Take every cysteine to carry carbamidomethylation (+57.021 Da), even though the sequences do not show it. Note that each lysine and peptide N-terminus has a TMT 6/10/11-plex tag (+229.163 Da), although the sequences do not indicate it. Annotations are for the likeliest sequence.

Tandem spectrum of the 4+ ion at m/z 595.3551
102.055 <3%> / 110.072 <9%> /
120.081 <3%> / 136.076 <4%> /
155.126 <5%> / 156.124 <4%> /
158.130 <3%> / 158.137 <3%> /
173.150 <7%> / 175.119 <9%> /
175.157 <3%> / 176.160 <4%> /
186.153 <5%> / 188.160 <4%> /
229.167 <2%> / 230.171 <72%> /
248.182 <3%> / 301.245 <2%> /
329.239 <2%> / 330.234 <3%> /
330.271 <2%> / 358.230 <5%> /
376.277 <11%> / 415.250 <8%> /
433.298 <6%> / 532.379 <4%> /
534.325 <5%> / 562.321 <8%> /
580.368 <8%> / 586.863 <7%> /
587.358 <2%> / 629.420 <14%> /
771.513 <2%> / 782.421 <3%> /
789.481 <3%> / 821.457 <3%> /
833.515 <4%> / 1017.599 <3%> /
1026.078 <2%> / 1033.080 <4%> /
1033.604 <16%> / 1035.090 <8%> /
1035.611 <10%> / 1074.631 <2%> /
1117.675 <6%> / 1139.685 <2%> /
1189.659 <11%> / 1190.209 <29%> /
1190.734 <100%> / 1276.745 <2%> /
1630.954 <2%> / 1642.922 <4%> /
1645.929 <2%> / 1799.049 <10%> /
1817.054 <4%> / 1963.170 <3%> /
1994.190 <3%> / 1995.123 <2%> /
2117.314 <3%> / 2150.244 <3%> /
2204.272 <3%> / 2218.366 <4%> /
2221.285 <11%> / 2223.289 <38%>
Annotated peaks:
  102.055 imm E
  110.072 imm H
  120.081 imm F
  230.171 whole tag
  376.277 y1
  433.298 y2
  580.368 y3
  782.421 y5
  833.515 b8-H2O++
  1139.685 y6
  1276.745 y7
  1799.049 b9
  1963.170 y11
Assignment: WIESKHKSDFGK
Estimated confidence: fairly high
Modified residues: only the fixed ones
Theoretical neutral mass: 2377.3929 Da
Share of listed intensity explained: 26%
Bond coverage: 7 of 11
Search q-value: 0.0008
Neutral mass: 2377.391 Da

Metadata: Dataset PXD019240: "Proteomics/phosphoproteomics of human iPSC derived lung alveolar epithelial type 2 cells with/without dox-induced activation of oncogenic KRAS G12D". Sample source (organism): Homo sapiens. The sample: strain: iPSC line with NKX2-1 GFP and SFTPC tdTomato reporters; material: iPSC-derived alveolar epithelial type 2 cells; genotype: doxycycline-inducible KRAS G12D in AAVS1; extract: whole proteome; tmt mix: doxycycline vs vehicle. The protein sample was treated with trypsin for digestion. The instrument used was Q Exactive HF-X. Processing: isotope clusters collapsed and converted to charge 1; other peaks left as measured.